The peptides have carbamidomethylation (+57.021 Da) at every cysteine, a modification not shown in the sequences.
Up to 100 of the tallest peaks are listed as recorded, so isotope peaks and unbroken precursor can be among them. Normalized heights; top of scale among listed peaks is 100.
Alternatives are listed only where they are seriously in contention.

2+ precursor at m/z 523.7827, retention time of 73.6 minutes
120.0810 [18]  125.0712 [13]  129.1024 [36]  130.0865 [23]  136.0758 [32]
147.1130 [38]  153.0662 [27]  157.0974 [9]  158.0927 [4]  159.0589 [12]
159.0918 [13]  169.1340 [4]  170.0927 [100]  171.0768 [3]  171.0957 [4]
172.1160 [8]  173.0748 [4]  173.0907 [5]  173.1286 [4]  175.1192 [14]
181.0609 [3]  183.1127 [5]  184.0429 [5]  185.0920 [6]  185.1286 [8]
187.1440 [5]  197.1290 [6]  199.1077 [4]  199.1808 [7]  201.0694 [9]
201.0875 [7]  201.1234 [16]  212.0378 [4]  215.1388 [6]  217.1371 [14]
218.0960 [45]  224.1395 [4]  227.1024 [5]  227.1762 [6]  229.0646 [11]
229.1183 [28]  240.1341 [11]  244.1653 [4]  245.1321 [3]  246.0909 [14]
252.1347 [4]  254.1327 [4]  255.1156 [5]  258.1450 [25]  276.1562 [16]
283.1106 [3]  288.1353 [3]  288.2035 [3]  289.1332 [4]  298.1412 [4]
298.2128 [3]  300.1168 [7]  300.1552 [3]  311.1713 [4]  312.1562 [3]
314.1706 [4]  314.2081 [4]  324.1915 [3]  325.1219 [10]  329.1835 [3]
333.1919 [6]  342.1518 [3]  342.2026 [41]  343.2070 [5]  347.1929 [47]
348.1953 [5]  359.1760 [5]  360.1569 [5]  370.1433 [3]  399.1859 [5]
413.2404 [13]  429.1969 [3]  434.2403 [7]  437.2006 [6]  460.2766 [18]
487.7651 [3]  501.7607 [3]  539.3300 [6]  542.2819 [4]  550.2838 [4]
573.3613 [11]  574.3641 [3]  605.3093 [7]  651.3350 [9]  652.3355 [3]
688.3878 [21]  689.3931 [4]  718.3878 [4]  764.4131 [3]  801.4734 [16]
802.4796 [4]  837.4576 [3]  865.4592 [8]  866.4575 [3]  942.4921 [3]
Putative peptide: NMLDLIAEK (99%)
Monoisotopic mass: 1045.5478 Da
Error: +2.9 ppm
Share of listed intensity explained: 41%
Cleavages seen: 7 of 8
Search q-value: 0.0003
From protein: Cyclic nucleotide-binding protein (TDE_0102, Q73RI6)
Taxon: Treponema denticola
Observed mass: 1045.551 Da
Fragment annotation: 147.1130 -> y1; 276.1562 -> y2; 347.1929 -> y3; 460.2766 -> y4; 573.3613 -> y5; 688.3878 -> y6; 801.4734 -> y7; 246.0909 -> b2; 359.1760 -> b3; 129.1024 -> y1-H2O; 130.0865 -> y1-NH3; 258.1450 -> y2-H2O; 329.1835 -> y3-H2O; 229.0646 -> b2-NH3; 342.1518 -> b3-NH3; 218.0960 -> a2; 298.2128 -> int(LIA); 314.1706 -> int(IAE); 342.2026 -> int(LDL); 360.1569 -> int(MLD); 413.2404 -> int(DLIA); 343.2070 -> int(LDL) 13C; 348.1953 -> y3 13C; 574.3641 -> y5 13C; 689.3931 -> y6 13C; 802.4796 -> y7 13C

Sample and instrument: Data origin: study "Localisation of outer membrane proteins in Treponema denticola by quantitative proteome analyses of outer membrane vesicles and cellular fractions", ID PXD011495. The analysed material came from Treponema denticola ATCC 35405. Peptides were produced with trypsin as the protease. Acquired on Q Exactive with HCD.